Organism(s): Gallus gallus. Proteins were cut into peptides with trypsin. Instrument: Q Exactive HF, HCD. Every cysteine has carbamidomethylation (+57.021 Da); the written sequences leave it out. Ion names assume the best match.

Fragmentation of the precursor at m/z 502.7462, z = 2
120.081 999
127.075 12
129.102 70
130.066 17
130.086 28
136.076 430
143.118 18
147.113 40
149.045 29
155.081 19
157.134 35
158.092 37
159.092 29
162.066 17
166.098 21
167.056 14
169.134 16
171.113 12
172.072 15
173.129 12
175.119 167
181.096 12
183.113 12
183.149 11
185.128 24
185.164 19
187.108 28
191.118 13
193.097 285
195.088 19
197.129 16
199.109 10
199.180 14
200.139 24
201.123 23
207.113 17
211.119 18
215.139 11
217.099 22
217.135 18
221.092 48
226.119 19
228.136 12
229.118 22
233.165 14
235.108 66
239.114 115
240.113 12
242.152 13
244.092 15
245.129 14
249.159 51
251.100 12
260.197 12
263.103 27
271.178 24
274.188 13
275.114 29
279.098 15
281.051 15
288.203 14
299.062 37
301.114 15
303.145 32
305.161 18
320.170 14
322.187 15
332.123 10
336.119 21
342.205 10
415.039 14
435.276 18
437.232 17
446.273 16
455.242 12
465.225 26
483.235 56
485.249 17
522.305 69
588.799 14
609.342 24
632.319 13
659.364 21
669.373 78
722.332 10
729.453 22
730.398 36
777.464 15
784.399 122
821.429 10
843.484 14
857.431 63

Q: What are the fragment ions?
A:
y1	175.119
y2	288.203
y3	435.276
y4	522.305
y5	669.373
y6	784.399
b2	221.092
b3	336.119
y1-NH3	158.092
y2-NH3	271.178
y7-H2O^2	465.225
a2	193.097
internal FS-CO	207.113
internal FS-H2O	217.099
internal FS	235.108
internal DF	263.103
internal YD	279.098
F immonium	120.081
Y immonium	136.076

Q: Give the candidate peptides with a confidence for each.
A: GYDFSFLR - 0.99

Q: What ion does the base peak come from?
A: m/z 120.081: F immonium, the immonium ion of phenylalanine.

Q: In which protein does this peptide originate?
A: Sushi domain-containing protein (LOC423629, A0A8V0Y2Y6), residues 129 to 136.

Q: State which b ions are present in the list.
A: b2 and b3.

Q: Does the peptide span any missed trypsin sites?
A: There are none.